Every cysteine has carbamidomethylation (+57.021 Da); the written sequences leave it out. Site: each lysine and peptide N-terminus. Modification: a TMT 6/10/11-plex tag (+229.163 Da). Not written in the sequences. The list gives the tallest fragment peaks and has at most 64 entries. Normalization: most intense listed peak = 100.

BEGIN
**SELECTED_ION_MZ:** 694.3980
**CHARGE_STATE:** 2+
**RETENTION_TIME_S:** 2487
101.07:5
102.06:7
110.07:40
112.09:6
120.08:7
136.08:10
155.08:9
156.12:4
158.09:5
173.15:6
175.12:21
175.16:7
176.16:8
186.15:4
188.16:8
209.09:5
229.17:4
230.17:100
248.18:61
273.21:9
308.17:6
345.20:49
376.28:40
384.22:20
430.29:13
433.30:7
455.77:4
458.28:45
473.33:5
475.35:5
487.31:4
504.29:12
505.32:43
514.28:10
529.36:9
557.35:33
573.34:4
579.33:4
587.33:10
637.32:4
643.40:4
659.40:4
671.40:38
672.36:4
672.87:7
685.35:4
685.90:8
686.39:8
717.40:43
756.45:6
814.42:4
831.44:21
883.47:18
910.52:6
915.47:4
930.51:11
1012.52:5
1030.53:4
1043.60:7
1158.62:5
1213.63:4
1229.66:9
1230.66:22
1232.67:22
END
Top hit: DLVNPDEK (confident, 99%)
Modifications: only the fixed ones | Calculated monoisotopic mass: 1386.7760 Da | Mass error: +3.9 ppm | Bonds covered: 6 of 7 | Species: Oreochromis niloticus
Fragment ions: y1 at 376.28 | y2 at 505.32 | y4 at 717.40 | y5 at 831.44 | y6 at 930.51 | y7 at 1043.60 | b1 at 345.20 | b2 at 458.28 | b3 at 557.35 | b4 at 671.40 | b6 at 883.47 | b7 at 1012.52 | y2-H2O at 487.31 | y5-NH3 at 814.42 | a2 at 430.29 | a3 at 529.36 | a4 at 643.40 | E immonium at 102.06 | whole tag at 230.17

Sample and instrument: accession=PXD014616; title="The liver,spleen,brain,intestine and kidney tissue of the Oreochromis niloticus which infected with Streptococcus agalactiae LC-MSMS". The sample material stems from Oreochromis niloticus niloticus. Experimental condition: fraction: 5. Proteins were cut into peptides with trypsin. Fragmentation was carried out by HCD, with Q Exactive as the instrument.